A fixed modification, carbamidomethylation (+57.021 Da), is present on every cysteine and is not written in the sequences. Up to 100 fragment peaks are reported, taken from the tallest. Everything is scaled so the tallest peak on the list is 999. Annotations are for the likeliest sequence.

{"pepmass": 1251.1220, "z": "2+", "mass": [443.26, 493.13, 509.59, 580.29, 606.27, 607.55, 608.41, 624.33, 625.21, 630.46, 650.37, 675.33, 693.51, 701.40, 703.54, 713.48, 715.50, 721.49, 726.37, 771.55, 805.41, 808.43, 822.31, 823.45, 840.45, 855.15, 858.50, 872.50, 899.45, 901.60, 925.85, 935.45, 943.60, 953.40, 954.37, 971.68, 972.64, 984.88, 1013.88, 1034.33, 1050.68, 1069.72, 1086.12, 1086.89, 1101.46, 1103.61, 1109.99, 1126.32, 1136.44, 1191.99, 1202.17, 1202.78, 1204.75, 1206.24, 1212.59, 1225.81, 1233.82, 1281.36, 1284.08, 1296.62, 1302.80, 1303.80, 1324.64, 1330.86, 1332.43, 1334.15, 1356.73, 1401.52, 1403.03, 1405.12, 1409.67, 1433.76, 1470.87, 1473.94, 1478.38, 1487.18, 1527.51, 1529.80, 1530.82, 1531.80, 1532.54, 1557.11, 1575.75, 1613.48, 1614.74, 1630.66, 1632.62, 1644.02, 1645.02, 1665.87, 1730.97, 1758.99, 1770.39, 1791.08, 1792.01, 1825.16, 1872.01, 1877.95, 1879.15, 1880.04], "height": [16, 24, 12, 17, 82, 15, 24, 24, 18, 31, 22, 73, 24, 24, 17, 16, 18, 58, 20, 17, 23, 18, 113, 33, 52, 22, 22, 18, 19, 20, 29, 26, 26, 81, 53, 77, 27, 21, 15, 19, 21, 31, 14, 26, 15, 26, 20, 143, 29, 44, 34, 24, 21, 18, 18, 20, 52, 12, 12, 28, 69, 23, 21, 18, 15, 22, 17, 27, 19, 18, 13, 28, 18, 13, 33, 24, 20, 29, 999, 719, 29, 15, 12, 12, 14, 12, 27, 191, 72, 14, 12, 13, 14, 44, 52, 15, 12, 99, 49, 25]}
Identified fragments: y6 = 630.46, y10 = 1086.89, y12 +TD = 1302.80, y13 +M = 1433.76, y15 +IP = 1644.02, y15^2 = 822.31, y16 +F = 1791.08, y17 +S = 1877.95, y20^2 +PYI = 1126.32, b5 = 624.33, b7 +SF = 858.50, y10-NH3 = 1069.72, b5-H2O = 606.27, b6-H2O = 693.51, b7-H2O = 840.45, b8-H2O = 953.40, b9-H2O = 1050.68, a8 = 943.60, y14 or b13 = 1530.82, b8-H2O iso1 = 954.37, y12 iso1 = 1303.80, y15 iso1 = 1645.02, y16 iso1 = 1792.01, y17 iso1 = 1879.15
Match: SYPYISFIPMTDDVELSLAGFK[+8.0142]
Conf.: 0.99
Modifications: a heavy SILAC label on K22
Formula: C111[13C]6H173N21[15N]2O35S
Calculated mass: 2500.2327 Da
Precursor mass error: -1.3 ppm
Explained intensity: 50%
Protein's organism: Staphylococcus aureus
Observed mass: 2500.229 Da
Residues whose order the peaks leave open: S1-Y2, P3-I5, I8-P9, T11-D12, D13-L16, S17-K22

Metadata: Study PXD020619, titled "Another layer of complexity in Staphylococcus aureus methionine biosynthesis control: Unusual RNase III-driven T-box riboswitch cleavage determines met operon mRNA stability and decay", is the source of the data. Sampled organism(s): Staphylococcus aureus subsp. aureus str. Newman. Conditions of this sample: strain: Newman; material: cells; medium: chemically defined medium without methionine; treatment: methionine addition after methionine deprivation; dose: 10 mM methionine. For digestion, trypsin was used. The fragment scans are low resolution (about ±0.5 m/z).